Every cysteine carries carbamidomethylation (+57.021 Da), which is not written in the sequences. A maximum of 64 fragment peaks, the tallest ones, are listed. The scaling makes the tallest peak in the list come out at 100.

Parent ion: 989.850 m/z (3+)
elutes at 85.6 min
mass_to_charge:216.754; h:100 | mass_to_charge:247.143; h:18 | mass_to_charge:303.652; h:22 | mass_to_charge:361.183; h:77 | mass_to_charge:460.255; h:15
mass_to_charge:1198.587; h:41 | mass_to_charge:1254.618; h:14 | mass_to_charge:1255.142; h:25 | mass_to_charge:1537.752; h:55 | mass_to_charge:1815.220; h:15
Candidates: {"VFNVLGDTIDLDKPFAEDAERQPIHK": 0.60}
Neutral mass: 2966.528 Da
Annotation:
mz,ion
247.143,b2
361.183,b3
460.255,b4
1254.618,y22^2
1537.752,y13

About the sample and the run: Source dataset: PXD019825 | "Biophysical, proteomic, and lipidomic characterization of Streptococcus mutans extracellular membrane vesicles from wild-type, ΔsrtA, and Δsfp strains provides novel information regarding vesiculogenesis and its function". Sample organism: Streptococcus mutans serotype C. Protein cleavage by trypsin. The experiment used Q Exactive HF as its mass spectrometer.